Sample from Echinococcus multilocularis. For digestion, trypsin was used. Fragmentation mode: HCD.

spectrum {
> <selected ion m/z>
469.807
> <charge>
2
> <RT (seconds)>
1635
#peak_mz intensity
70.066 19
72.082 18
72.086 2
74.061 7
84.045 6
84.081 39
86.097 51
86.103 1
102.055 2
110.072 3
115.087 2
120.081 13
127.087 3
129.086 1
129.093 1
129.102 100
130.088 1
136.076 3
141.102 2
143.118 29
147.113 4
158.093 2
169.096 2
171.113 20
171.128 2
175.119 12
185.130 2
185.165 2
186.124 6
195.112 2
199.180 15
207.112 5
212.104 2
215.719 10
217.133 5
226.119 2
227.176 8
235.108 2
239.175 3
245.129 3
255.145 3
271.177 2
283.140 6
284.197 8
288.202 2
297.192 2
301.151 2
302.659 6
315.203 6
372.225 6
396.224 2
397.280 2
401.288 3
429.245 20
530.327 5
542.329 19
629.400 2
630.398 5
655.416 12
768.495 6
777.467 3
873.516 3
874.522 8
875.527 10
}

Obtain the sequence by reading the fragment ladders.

From precursor m/z 469.807 and charge 2+, the neutral mass comes to 937.599 Da.

Starting from water plus a proton (19.018), the y series reads from the C-terminus:
y1 147.113: +128.095 = K
y3 315.203: +168.090 = possibly A + P
y4 372.225: +57.022 = G
y5 429.245: +57.020 = G
y6 542.329: +113.084 = L/I
y7 655.416: +113.087 = L/I
y8 768.495: +113.079 = L/I
How far from the last y ion to MH+? 170.11 = possibly A + V, or G + L/I

For the b series, read from the N-terminus and start from a proton (1.007):
b2 171.113: +170.106 = possibly A + V, or G + L/I
b3 284.197: +113.084 = L/I
b4 397.280: +113.083 = L/I

The steps fix {170.106}LLLGG{168.090}K, where a mass stands for residues that they leave open. Mass does not tell L from I, so L stands for either.

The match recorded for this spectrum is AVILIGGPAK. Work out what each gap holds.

AV accounts for the 170.106 gap (calc. 170.106).
PA accounts for the 168.090 gap (calc. 168.090).
The peptide's calculated mass is 937.596 Da.

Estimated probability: 99%
Peak labels: 147.113 is y1; 315.203 is y3; 372.225 is y4; 429.245 is y5; 542.329 is y6; 655.416 is y7; 768.495 is y8; 171.113 is b2; 284.197 is b3; 397.280 is b4; 129.102 is y1-H2O; 130.088 is y1-NH3; 297.192 is y3-H2O; 143.118 is a2; 141.102 is internal PA-CO; 169.096 is internal PA; 199.180 is internal IL-CO; 212.104 is internal GGP; 226.119 is internal GPA; 227.176 is internal IL; 283.140 is internal GGPA; 70.066 is imm P; 72.082 is imm V; 84.081 is imm K-NH3; 86.097 is imm L/I
Probably co-isolated: TKDGKPFVELLR (3+), giving 175.119 is y1; 288.202 is y2; 401.288 is y3; 530.327 is y4; 629.400 is y5; 873.516 is y7